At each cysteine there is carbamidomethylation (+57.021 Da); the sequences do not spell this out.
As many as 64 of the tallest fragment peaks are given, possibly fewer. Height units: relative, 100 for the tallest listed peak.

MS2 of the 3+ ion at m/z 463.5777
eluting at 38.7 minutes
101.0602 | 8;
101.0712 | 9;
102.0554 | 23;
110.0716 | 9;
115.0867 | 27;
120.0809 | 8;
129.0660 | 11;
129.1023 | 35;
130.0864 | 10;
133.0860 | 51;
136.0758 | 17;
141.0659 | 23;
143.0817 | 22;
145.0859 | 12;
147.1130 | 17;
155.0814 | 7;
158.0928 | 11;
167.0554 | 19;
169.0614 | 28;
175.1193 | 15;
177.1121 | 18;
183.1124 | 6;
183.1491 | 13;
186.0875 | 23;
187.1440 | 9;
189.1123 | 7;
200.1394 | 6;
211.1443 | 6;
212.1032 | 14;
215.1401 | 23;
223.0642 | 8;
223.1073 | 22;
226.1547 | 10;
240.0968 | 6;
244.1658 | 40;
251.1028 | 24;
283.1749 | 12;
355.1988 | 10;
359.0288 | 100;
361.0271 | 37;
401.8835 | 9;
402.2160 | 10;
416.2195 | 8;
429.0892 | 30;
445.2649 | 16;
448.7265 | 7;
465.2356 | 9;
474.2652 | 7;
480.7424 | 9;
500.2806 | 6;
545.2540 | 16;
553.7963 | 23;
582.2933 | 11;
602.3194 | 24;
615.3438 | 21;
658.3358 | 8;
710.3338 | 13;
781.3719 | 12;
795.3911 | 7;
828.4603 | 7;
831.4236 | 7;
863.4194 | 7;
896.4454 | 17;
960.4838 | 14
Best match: ANPPITHLGDEPK
Estimated confidence: 99%
Competing matches: none close
Elemental formula: C61H97N17O20
Monoisotopic mass: 1387.7096 Da
Error: +1.2 ppm
Protein: Supervillin (SVIL, O95425)
Location: 1004-1016
Organism: Homo sapiens
Neutral mass: 1387.711 Da
Peak identities: 244.17 [y2], 129.10 [y1-H2O], 169.06 [b2-NH3], 602.32 [y11^2], 553.80 [y10^2], 186.09 [b2], 102.06 [immonium E], 896.45 [y8], 147.11 [y1], 545.25 [y5], 158.09 [a2], 355.20 [y3-H2O], 130.09 [y1-NH3], 402.22 [y11^3 M+1], 226.15 [y2-H2O], 401.88 [y11^3], 110.07 [immonium H], 658.34 [y6], 795.39 [y7], 448.73 [y8^2]

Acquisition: The sample is from Homo sapiens. Sample conditions: strain: Saos-2; material: cells; extract: co-immunoprecipitate. The digestion used trypsin. Spectra were acquired by HCD fragmentation; the instrument was Q Exactive HF.